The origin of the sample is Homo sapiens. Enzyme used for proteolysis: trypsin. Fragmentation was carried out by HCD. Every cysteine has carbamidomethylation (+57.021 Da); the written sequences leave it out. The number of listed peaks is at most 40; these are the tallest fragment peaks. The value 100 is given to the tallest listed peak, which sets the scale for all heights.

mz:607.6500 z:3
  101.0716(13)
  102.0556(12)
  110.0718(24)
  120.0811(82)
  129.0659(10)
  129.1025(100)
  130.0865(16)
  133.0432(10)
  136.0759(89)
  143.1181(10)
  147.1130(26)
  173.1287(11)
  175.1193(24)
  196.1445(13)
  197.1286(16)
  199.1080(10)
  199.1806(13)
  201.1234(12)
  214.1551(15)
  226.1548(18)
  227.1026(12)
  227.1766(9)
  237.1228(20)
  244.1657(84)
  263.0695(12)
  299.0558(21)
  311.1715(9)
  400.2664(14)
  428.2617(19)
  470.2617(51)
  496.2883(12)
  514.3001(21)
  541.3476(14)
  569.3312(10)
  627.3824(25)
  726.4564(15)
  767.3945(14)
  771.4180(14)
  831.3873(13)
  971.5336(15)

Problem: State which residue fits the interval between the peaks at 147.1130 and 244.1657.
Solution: The difference is 97.0527, which corresponds to proline (P), residue mass 97.0528.

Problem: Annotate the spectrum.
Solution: 147.1130 = y1 | 244.1657 = y2 | 470.2617 = y4 | 569.3312 = y5 | 831.3873 = y7 | 514.3001 = b5 | 627.3824 = b6 | 726.4564 = b7 | 129.1025 = y1-18 | 130.0865 = y1-17 | 226.1548 = y2-18 | 767.3945 = y7-64 | 496.2883 = b5-18 | 102.0556 = E immonium | 136.0759 = Y immonium

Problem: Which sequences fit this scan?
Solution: KGINTLVTYDM[Oxidation]VPEPK, 90%

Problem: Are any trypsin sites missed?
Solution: No cut occurred after K1, so the count is 1.

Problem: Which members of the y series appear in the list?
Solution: y1, y2, y4, y5 and y7.

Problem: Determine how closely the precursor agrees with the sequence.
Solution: Theory gives m/z 607.6536; the error is then -5.9 ppm.